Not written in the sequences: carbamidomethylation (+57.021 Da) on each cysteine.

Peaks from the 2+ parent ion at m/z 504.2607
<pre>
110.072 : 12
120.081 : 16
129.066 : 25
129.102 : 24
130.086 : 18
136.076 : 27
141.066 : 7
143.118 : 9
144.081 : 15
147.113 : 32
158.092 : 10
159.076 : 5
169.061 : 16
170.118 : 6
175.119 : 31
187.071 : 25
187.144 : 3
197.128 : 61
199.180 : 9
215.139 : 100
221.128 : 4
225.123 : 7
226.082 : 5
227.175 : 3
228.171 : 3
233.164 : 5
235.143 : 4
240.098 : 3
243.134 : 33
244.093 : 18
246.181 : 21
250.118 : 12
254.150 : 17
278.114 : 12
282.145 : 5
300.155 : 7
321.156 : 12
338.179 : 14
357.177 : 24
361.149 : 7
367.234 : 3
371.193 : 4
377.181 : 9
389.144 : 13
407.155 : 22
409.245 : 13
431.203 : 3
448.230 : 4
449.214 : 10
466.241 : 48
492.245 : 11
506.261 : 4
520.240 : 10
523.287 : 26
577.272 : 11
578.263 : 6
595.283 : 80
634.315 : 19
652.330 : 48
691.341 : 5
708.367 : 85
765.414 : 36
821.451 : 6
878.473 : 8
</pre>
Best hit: EGILEQYR
Match probability: 0.99
Elemental formula: C44H70N12O15
Calculated mass: 1006.5084 Da
Precursor mass error: -1.5 ppm
Share of listed intensity explained: 40%
Protein match: 28S ribosomal protein S21, mitochondrial (LOC118264949, A0A2H1W5G7)
Residues: 41-48
Taxon: Spodoptera frugiperda
Precursor neutral mass: 1006.507 Da
Order not shown by the fragments: none
Peak identities: 136.076 (immonium Y) | 158.092 (y1-NH3) | 159.076 (a2) | 169.061 (b2-H2O) | 175.119 (y1) | 187.071 (b2) | 282.145 (b3-H2O) | 300.155 (b3) | 321.156 (y2-NH3) | 338.179 (y2) | 371.193 (LEQ internal) | 448.230 (y3-H2O) | 449.214 (y3-NH3) | 466.241 (y3) | 577.272 (y4-H2O) | 595.283 (y4) | 652.330 (b6-H2O) | 691.341 (y5-NH3) | 708.367 (y5) | 821.451 (y6) | 878.473 (y7)

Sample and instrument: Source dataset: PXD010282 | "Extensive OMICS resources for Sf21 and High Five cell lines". The study's record names Spodoptera frugiperda and Trichoplusia ni. Sample conditions: strain: Sf21; material: cells; extract: tryptic peptides, high pH reversed-phase prefractionated; method: MaxQuant Andromeda peak list, HCD FTMS. Proteins were cut into peptides with trypsin. The software merged each recognised isotope cluster into one peak at charge 1.